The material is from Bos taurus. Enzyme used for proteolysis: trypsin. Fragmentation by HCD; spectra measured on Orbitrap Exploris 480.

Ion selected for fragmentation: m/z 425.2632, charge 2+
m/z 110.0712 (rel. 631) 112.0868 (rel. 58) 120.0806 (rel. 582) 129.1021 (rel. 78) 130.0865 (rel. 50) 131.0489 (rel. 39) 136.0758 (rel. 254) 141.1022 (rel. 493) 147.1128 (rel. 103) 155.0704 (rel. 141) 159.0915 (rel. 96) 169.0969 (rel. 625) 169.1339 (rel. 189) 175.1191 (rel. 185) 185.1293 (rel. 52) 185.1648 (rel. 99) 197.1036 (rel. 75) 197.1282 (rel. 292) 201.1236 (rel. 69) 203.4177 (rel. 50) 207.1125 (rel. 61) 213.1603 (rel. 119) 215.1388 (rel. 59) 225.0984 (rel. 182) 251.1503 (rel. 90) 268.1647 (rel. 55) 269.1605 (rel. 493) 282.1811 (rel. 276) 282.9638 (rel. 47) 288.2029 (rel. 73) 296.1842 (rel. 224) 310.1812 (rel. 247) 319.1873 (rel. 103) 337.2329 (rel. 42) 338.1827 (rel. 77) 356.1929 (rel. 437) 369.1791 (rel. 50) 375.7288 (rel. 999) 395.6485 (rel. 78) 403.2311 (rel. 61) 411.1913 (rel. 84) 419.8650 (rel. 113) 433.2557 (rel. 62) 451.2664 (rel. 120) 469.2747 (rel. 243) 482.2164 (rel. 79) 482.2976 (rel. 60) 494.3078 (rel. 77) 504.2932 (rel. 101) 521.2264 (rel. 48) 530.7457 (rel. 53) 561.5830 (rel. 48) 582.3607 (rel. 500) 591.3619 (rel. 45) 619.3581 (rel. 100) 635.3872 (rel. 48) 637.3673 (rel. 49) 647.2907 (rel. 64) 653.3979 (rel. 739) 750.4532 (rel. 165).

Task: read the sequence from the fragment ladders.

The precursor ion (m/z 425.2632, charge 2+) has a neutral mass of 848.512 Da.

y ions read from the C-terminal end; the starting point is water plus a proton (19.018):
y2 269.1605: +250.1427 = a gap consistent with H + L/I
y3 356.1929: +87.0324 = S
y4 469.2747: +113.0818 = L/I
y5 582.3607: +113.0860 = L/I
y6 653.3979: +71.0372 = A
y7 750.4532: +97.0553 = P
Delta mass, final y ion to intact peptide (MH+): 99.07 = V

Here is the b series, read from the N-terminus and starting from a proton (1.007):
b2 197.1282: +196.1209 = a gap consistent with P + V
b3 268.1647: +71.0365 = A

Result: VPALLS{250.1427}, incomplete where a mass is shown. I and L are not distinguished.

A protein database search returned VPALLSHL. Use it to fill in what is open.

- HL: calculated 250.143, observed 250.1427
The peptide's calculated mass is 848.512 Da.

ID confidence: 0.99
Matched peaks: 110.07 (H immonium), 141.10 (internal PA-CO), 169.10 (internal PA), 169.13 (a(2)), 185.13 (internal AL), 197.10 (internal SH-CO), 197.13 (b(2)), 201.12 (internal LS), 225.10 (internal SH), 251.15 (y(2)-H2O), 268.16 (b(3)), 269.16 (y(2)), 282.18 (internal PAL), 338.18 (y(3)-H2O), 356.19 (y(3)), 375.73 (y(7) 2+), 451.27 (y(4)-H2O), 469.27 (y(4)), 482.30 (internal PALLS), 582.36 (y(5)), 619.36 (internal PALLSH), 635.39 (y(6)-H2O), 653.40 (y(6)), 750.45 (y(7))